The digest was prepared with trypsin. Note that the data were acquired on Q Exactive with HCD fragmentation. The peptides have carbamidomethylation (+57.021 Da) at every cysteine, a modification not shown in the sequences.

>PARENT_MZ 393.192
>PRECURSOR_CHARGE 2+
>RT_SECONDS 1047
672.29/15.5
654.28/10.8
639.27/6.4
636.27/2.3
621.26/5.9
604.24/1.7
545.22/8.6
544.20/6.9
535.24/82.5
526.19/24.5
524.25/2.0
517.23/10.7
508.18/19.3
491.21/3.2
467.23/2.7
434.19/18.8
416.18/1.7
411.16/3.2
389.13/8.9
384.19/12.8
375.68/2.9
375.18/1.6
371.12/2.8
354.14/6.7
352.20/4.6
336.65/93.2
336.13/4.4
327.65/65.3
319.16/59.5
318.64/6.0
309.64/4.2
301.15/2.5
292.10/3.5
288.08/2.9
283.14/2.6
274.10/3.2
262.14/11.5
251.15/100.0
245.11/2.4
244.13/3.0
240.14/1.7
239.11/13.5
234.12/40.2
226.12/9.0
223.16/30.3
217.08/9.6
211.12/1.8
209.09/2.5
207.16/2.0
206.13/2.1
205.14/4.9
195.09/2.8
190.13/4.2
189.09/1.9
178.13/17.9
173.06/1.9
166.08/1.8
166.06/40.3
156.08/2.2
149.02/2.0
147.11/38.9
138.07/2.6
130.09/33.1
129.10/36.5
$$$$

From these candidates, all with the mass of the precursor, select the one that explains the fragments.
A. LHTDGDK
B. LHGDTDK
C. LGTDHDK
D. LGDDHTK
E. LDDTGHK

Chosen: A (LHTDGDK).

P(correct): 0.99
What each peak is:
129.10: y1-H2O
130.09: y1-NH3
147.11: y1
173.06: int. DG
189.09: int. TD-CO
211.12: int. HT-CO
217.08: int. TD
223.16: a2
239.11: int. HT
244.13: y2-H2O
245.11: y2-NH3
251.15: b2
262.14: y2
274.10: int. TDG
288.08: int. DGD
301.15: y3-H2O
319.16: y3
327.65: y6-H2O²⁺
336.13: int. HTD-H2O
336.65: y6²⁺
352.20: b3
354.14: int. HTD
384.19: p-H2O²⁺
389.13: int. TDGD
411.16: int. HTDG
416.18: y4-H2O
434.19: y4
467.23: b4
517.23: y5-H2O
524.25: b5
535.24: y5
621.26: b6-H2O
639.27: b6
654.28: y6-H2O
672.29: y6